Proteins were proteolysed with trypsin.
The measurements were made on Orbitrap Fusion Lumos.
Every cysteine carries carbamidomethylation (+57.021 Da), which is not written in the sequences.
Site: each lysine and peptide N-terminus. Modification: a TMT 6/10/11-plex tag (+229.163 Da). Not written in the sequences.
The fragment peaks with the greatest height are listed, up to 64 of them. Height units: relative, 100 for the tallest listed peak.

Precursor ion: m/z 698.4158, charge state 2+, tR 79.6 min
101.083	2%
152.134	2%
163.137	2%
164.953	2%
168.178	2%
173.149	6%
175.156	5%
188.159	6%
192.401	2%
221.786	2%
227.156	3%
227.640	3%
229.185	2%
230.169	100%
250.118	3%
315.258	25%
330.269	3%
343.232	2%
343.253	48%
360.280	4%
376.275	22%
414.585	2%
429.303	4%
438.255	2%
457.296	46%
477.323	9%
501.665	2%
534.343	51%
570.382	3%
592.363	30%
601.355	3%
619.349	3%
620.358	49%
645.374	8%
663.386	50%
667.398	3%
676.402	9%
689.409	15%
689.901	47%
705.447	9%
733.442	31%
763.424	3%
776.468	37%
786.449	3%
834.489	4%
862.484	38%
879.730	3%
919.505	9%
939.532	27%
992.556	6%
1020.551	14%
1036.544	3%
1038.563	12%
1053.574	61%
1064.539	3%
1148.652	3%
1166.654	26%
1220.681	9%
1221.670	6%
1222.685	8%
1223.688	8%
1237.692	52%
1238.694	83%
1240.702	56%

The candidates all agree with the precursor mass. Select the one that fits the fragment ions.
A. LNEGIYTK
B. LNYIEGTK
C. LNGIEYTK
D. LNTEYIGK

Answer: B
The b and y ion matches total 8 for A, 14 for B, 8 for C and 6 for D.

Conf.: firm, 99%
Identified fragments:
tag ion	230.169
a1+	315.258
b1+	343.253
y1+	376.275
a2+	429.303
b2+	457.296
y2+	477.323
y3+	534.343
a3+	592.363
b3+	620.358
y4-H2O+	645.374
y4+	663.386
precursor-H2O++	689.409
precursor-NH3++	689.901
a4+	705.447
b4+	733.442
y5+	776.468
a5+	834.489
b5+	862.484
b6+	919.505
y6+	939.532
a7+	992.556
b7+	1020.551
y7-NH3+	1036.544
y7+	1053.574